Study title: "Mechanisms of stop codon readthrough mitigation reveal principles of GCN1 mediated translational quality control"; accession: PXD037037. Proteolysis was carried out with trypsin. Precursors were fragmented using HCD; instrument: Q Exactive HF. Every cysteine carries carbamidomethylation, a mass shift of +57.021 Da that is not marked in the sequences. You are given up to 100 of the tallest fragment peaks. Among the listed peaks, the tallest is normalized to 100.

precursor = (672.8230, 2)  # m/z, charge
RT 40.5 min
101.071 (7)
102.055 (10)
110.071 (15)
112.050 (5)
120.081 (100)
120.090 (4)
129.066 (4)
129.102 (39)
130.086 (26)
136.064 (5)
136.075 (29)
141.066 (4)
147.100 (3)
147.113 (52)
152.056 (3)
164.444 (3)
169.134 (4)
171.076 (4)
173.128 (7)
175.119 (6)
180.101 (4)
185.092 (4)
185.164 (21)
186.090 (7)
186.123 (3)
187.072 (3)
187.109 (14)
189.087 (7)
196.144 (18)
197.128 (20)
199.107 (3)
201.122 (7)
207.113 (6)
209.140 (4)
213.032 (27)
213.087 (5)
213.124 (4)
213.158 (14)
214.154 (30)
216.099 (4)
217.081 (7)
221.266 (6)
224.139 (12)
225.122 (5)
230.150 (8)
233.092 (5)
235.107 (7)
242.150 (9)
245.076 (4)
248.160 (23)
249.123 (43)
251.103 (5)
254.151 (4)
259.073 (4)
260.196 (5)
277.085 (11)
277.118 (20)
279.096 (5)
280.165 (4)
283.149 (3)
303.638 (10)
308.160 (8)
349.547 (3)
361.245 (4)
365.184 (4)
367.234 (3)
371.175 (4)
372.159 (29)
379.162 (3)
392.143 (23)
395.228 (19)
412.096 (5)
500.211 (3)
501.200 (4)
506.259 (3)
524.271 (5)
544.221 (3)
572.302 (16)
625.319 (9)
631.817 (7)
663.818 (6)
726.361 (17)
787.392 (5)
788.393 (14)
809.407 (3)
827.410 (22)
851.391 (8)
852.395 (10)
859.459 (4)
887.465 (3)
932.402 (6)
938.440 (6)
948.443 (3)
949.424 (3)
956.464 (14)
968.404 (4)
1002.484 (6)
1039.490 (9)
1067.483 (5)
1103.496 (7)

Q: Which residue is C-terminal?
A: K (lysine).

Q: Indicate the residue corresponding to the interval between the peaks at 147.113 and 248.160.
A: Difference 101.047, in line with threonine (T) (residue mass 101.048).

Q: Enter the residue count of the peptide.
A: Its length is 11 residues.

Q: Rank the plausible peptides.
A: QLM[Oxidation]ETTTEFTK
Chance of being right: 0.99
Other candidates: -

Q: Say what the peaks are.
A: a(1) (101.07), Imm-E (102.06), Imm-F (120.08), y(1)-H2O (129.10), y(1)-NH3 (130.09), y(1) (147.11), a(2) (214.15), b(2)-H2O (224.14), b(2)-NH3 (225.12), y(2)-H2O (230.15), b(2) (242.15), y(2) (248.16), int FT (249.12), int M[Oxidation]E-H2O (259.07), int M[Oxidation]E (277.09), int EF (277.12), b(3)-H2O (371.18), b(3)-NH3 (372.16), y(3) (395.23), b(4)-H2O (500.21), b(4)-NH3 (501.20), y(4)-H2O (506.26), y(4) (524.27), y(5) (625.32), p-H2O²⁺ (663.82), y(6) (726.36), y(7)-H2O (809.41), y(7) (827.41), b(8)-H2O (932.40), y(8)-H2O (938.44), y(8) (956.46), y(9)-CH4SO (1039.49), y(9) (1103.50)

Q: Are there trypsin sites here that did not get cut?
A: Zero.

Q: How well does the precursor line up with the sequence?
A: Calculated m/z 672.8212 implies an error of +2.6 ppm.

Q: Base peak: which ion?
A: Ion Imm-F is the peak at m/z 120.081: the immonium ion of phenylalanine.